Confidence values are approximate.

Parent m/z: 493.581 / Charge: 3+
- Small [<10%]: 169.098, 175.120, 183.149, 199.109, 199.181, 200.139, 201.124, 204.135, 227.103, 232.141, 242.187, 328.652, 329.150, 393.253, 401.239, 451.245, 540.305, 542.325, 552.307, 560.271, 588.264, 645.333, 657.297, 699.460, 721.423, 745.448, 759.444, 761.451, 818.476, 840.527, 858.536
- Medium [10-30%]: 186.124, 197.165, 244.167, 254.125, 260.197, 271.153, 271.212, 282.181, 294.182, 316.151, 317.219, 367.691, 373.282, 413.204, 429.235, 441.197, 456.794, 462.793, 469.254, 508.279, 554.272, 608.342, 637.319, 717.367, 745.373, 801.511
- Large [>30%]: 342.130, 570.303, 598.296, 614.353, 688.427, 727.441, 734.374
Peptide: NRPTEFPEDVFK (99%)
PTMs: none; Matched intensity: 42%; Observed mass: 1477.721 Da; Order taken from the database: N1-R2, P3-T4, F11-K12
Peak identities: 294.182 is y2, 393.253 is y3, 508.279 is y4, 637.319 is y5, 734.374 is y6, 367.691 is y6++, 271.153 is b2, 469.254 is b4, 598.296 is b5, 745.373 is b6, 254.125 is b2-NH3, 451.245 is b4-H2O, 413.204 is b7-NH3++, 570.303 is a5, 717.367 is a6, 342.130 is int. PED, 441.197 is int. PEDV, 588.264 is int. PEDVF

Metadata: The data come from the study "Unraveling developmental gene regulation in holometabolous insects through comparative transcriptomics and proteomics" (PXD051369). The sample derives from Bombyx mori. Sample details: material: whole animal; time: pupa, day 3 post-pupation; stage: pupa. The protease here was trypsin. Peptides were fragmented with HCD and the spectra were recorded on Orbitrap Exploris 480.